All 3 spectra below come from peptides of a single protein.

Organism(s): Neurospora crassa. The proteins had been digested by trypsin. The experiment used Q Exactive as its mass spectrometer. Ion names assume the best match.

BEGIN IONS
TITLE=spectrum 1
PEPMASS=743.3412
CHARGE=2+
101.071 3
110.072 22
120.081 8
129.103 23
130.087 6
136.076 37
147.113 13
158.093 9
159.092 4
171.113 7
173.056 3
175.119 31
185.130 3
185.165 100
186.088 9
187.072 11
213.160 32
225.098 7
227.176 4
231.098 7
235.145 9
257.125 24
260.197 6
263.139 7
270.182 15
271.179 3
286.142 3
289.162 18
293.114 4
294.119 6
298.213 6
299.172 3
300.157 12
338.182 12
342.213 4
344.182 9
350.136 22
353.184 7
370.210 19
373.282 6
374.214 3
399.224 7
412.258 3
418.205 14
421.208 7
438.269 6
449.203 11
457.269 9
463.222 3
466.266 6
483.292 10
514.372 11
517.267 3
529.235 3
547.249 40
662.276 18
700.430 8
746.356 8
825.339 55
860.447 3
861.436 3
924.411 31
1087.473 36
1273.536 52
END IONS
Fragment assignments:
175.119 y1
289.162 y3
418.205 y4
547.249 y5
662.276 y6
825.339 y7
924.411 y8
1087.473 y9
1273.536 y11
213.160 b2
270.182 b3
399.224 b4
158.093 y1-NH3
529.235 y5-H2O
185.165 a2
171.113 int. IG
187.072 int. GE
235.145 int. YV-CO
263.139 int. YV
293.114 int. EY
300.157 int. IGE
350.136 int. GEY
449.203 int. GEYV
463.222 int. IGEY
136.076 Imm-Y
Putative peptide: VIGEYVYDEEGGR (confidence 0.90)

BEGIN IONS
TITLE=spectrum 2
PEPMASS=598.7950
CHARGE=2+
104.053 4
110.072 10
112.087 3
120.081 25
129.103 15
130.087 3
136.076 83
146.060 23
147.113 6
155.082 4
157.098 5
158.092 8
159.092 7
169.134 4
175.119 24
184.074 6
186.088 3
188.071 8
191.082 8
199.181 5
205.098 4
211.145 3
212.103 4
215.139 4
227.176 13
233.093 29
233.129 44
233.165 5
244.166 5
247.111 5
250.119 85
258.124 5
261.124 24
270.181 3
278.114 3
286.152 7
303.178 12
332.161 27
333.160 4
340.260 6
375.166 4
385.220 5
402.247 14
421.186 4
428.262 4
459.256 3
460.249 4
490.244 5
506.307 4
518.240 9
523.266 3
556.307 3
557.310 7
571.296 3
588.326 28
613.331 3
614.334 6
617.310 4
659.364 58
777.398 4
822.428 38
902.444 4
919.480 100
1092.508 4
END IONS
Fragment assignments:
175.119 y1
303.178 y3
402.247 y4
588.326 y5
659.364 y6
822.428 y7
919.480 y8
278.114 b2
375.166 b3
158.092 y1-NH3
286.152 y3-NH3
385.220 y4-NH3
571.296 y5-NH3
250.119 a2
129.103 int. VG-CO
157.098 int. VG
233.129 int. YP-CO
258.124 int. AW
261.124 int. YP
332.161 int. PYA
421.186 int. YAW
518.240 int. PYAW
617.310 int. PYAWV
112.087 Imm-R-NH3
136.076 Imm-Y
159.092 Imm-W
Putative peptide: NYPYAWVGAR (confidence 0.99)

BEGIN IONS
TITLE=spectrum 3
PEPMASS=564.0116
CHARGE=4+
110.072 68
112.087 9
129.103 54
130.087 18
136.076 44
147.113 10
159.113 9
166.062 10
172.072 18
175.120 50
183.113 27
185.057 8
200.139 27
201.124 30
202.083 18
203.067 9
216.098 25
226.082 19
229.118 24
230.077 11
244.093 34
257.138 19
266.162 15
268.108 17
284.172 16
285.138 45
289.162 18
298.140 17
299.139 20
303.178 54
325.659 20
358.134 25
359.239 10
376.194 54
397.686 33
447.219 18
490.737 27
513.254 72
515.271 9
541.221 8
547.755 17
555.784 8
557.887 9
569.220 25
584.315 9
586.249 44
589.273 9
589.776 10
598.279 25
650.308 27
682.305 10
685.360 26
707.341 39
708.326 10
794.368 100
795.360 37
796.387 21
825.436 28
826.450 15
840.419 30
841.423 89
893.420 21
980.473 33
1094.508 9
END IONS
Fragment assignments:
175.120 y1
289.162 y2
376.194 y3
513.254 y4
650.308 y5
325.659 y5++
707.341 y6
794.368 y7
397.686 y7++
893.420 y8
447.219 y8++
980.473 y9
490.737 y9++
1094.508 y10
547.755 y10++
598.279 y11++
229.118 b2
586.249 b5
589.273 y11-H2O++
589.776 y11-NH3++
569.220 b5-NH3
682.305 b6-NH3
201.124 a2
172.072 int. NG
202.083 int. SN
216.098 int. TN
226.082 int. NE-H2O
230.077 int. DN
244.093 int. NE
358.134 int. NEN
110.072 Imm-H
112.087 Imm-R-NH3
Putative peptide: LDNENISNGTTNSVSGHHSNR (confidence 0.99)

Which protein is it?
Ergothioneine biosynthesis protein 1 (egt-1, Q7RX33).

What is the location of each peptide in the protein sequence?
VIGEYVYDEEGGR (276-288), LDNENISNGTTNSVSGHHSNR (623-643), NYPYAWVGAR (862-871).

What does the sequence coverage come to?
Sequence coverage: 44/876 residues, 5%.